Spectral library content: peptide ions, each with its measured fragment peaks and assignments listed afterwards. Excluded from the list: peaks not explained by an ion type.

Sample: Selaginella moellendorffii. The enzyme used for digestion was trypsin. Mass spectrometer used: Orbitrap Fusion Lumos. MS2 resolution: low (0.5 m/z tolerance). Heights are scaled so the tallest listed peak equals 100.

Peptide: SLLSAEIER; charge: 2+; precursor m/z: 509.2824
173.15 = 13 a2
201.15 = 17 b2
304.22 = 6 y2
314.29 = 14 b3
401.33 = 11 b4
409.47 = 31 y7^2
417.36 = 9 y3
472.38 = 7 b5
500.60 = 71 p-H2O^2
546.42 = 20 y4
547.51 = 4 y4 iso1
617.48 = 30 y5
618.40 = 12 y5 iso1
704.53 = 82 y6
705.68 = 40 y6 iso1
714.58 = 6 b7
817.61 = 100 y7
818.62 = 39 y7 iso1
843.64 = 6 b8
Match confidence: very high

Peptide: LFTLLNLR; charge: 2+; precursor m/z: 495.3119
233.20 = 5 a2
261.21 = 7 b2
288.32 = 1 y2
356.35 = 3 y6-H2O^2
362.29 = 4 b3
402.36 = 5 y3
403.29 = 1 y3 iso1
475.39 = 5 b4
486.58 = 100 p-H2O^2
515.45 = 8 y4
516.52 = 2 y4 iso1
588.33 = 10 b5
628.73 = 13 y5
729.64 = 30 y6
730.63 = 11 y6 iso1
Match confidence: very high